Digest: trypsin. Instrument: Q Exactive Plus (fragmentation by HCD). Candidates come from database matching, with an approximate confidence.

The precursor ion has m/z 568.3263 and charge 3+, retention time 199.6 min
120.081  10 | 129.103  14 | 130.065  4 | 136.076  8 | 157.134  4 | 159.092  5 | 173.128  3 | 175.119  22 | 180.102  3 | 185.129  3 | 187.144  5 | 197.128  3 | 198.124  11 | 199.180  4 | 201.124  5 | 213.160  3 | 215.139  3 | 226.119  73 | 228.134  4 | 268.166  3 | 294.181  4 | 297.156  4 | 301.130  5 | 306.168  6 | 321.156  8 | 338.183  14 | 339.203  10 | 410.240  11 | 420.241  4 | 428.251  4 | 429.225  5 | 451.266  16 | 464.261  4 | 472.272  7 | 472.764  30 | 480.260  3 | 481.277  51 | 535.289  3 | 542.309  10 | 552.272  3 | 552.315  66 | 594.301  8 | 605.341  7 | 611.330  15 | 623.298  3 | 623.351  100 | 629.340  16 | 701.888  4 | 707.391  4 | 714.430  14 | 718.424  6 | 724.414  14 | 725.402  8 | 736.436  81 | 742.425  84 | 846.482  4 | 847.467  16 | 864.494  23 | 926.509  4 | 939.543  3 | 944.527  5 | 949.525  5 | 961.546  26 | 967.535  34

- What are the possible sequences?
  1. KWNLSLPQLATLYR [firm, 99%]

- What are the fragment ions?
    136.076 immonium Y
  157.134 internal-LA-CO
  159.092 immonium W
  173.128 internal-LS-CO
  175.119 y1
  185.129 internal-LA
  187.144 internal-TL-CO
  197.128 internal-TL-H2O
  198.124 internal-PQ-CO
  201.124 internal-LS
  215.139 internal-TL
  226.119 internal-PQ
  228.134 internal-NL
  301.130 internal-WN
  306.168 b5-H2O^2
  321.156 y2-NH3
  338.183 y2
  339.203 internal-LPQ
  410.240 internal-PQLA
  420.241 b7^2
  428.251 internal-NLSL
  429.225 b3
  451.266 y3
  472.272 y8-H2O^2
  472.764 y8-NH3^2
  481.277 y8^2
  535.289 y4-NH3
  542.309 b4
  552.315 y4
  605.341 y5-H2O
  611.330 b5-H2O
  623.351 y5
  629.340 b5
  714.430 a6
  718.424 y6-H2O
  724.414 b6-H2O
  725.402 b6-NH3
  736.436 y6
  742.425 b6
  846.482 y7-H2O
  847.467 y7-NH3
  864.494 y7
  939.543 a8
  944.527 y8-NH3
  949.525 b8-H2O
  961.546 y8
  967.535 b8

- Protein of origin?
  Pre-mRNA-processing-splicing factor 8 (Prp8, A1Z8U0), residues 286 to 299 (other genes whose proteins hold it: 1).

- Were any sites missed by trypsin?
  Yes, 1; the enzyme did not cut after K1.